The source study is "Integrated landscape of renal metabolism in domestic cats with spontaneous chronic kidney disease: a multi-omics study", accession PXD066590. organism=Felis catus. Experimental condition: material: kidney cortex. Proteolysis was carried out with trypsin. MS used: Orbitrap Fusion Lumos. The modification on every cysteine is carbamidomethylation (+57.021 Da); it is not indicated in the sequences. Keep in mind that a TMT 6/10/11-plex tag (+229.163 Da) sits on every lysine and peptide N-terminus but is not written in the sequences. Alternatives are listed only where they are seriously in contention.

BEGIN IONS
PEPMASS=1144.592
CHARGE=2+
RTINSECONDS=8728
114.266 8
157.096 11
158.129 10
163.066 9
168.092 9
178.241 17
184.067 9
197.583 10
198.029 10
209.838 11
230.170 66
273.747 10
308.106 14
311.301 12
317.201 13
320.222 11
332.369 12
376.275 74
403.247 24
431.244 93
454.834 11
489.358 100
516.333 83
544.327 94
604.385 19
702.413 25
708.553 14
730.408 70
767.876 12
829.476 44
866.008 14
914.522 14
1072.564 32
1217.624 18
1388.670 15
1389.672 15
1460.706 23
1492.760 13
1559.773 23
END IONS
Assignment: SNIWVAGDAACFYDIK
Estimated probability: 0.99
Backbone bonds with an ion: 11 of 15
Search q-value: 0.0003
Species: Felis catus
Neutral mass: 2287.169 Da
Order taken from the database: G7-D8, A9-C11, F12-Y13
Assignments: y2 489.358 | b3 544.327 | b2 431.244 | a3 516.333 | y1 376.275 | b4 730.408 | cleaved tag 230.170 | b5 829.476 | b8 1072.564 | a4 702.413 | a2 403.247 | y3 604.385 | y10 13C 1389.672 | y10 1388.670 | internal CF 308.106 | y5 914.522 | b1 317.201